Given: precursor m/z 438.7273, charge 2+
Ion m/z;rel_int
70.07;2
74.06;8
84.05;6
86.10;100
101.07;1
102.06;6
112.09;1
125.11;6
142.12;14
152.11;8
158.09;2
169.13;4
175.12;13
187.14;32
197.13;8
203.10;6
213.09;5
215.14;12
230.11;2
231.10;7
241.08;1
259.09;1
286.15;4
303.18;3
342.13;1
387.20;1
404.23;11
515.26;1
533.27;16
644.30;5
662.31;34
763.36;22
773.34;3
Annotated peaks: 175.12 -> y1 +R, 303.18 -> y2 +Q, 404.23 -> y3 +T, 533.27 -> y4 +E, 662.31 -> y5 +E, 763.36 -> y6 +T, 215.14 -> b2 +LT, 158.09 -> y1-17, 286.15 -> y2-17, 387.20 -> y3-17, 515.26 -> y4-18, 644.30 -> y5-18, 197.13 -> b2-18, 187.14 -> a2, 203.10 -> TE-28 internal, 213.09 -> TE-18 internal, 230.11 -> TQ internal, 231.10 -> TE internal, 241.08 -> EE-18 internal, 259.09 -> EE internal, 74.06 -> T immonium, 84.05 -> E-18 immonium, 86.10 -> L/I immonium, 101.07 -> Q immonium, 102.06 -> E immonium, 112.09 -> R-17 immonium
Match: LTEETQR (confidence 99%)
Modifications: none; Molecular formula: C35H61N11O15; Calculated monoisotopic mass: 875.4349 Da; Error: +5.9 ppm; Intensity explained: 89%; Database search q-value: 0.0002; Protein match: PH domain-containing protein DDB_G0275795 (DDB_G0275795, Q1ZXL0); Order taken from the database: none

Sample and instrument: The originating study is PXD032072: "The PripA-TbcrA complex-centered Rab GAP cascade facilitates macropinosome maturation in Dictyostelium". Organism of origin: Dictyostelium discoideum. The protein sample was treated with trypsin for digestion. Fragmentation was carried out by HCD, with Q Exactive as the instrument.